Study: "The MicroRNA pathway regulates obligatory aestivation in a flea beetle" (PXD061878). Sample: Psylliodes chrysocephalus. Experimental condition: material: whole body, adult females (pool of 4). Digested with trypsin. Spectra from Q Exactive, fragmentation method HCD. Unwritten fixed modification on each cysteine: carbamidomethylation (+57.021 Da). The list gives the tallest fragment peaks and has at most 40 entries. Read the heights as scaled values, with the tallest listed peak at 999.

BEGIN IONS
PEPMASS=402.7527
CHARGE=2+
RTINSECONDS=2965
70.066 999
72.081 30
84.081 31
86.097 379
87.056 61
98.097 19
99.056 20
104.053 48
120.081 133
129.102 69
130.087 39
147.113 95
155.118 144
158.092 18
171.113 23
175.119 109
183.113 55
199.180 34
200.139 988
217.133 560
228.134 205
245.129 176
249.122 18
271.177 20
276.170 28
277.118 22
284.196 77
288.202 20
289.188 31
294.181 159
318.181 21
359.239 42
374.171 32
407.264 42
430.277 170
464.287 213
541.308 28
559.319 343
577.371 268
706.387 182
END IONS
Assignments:
m/z 200.139: a2
m/z 86.097: Imm-L/I
m/z 577.371: y5
m/z 464.287: y4
m/z 228.134: b2
m/z 120.081: Imm-F
m/z 147.113: y1
m/z 284.196: int ILG
m/z 129.102: y1-H2O
m/z 87.056: a1
m/z 407.264: y3
m/z 130.087: y1-NH3
m/z 289.188: y5++
m/z 84.081: Imm-K-NH3
m/z 171.113: int LG
m/z 318.181: int LGF
Candidate: NILGFLK (uncertain) or NLLFIGK (uncertain) or NILGLFK (outside chance)
Precursor neutral mass: 803.491 Da